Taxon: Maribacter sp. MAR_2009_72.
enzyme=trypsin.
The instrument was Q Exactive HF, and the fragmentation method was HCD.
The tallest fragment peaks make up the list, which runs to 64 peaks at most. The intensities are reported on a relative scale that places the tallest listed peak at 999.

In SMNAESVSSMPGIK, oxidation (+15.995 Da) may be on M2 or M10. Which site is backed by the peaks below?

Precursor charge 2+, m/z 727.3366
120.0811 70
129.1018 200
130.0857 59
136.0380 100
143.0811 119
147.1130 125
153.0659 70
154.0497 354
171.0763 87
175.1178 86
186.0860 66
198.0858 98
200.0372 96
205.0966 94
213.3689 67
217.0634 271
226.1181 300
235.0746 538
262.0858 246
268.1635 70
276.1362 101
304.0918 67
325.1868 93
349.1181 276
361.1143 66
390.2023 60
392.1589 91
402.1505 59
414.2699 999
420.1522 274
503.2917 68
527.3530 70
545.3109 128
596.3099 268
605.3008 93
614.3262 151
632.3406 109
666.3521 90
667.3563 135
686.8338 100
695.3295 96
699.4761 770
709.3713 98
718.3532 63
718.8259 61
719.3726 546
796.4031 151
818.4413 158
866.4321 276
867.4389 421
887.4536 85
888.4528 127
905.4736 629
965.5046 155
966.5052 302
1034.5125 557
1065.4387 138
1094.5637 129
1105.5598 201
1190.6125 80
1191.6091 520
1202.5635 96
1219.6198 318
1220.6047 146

Site: M2. Peptide: SM[+15.9949]NAESVSSMPGIK. y7 at 719.3726, y9 at 905.4736 and y10 at 1034.5125: consistent with M2, not with M10.

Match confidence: 99%
Annotation: y1-H2O (129.1018), y1-NH3 (130.0857), y1 (147.1130), b2-CH4SO (171.0763), internal NA (186.0860), b2-H2O (217.0634), b2 (235.0746), internal M[+15.9949]N (262.0858), internal PGI (268.1635), b3 (349.1181), a4 (392.1589), y4 (414.2699), b4 (420.1522), y5 (545.3109), y6-H2O (614.3262), y6 (632.3406), parent-NH3++ (718.8259), y7 (719.3726), y8 (818.4413), y9-H2O (887.4536), y9-NH3 (888.4528), y9 (905.4736), y10 (1034.5125), y11 (1105.5598), y12-NH3 (1202.5635)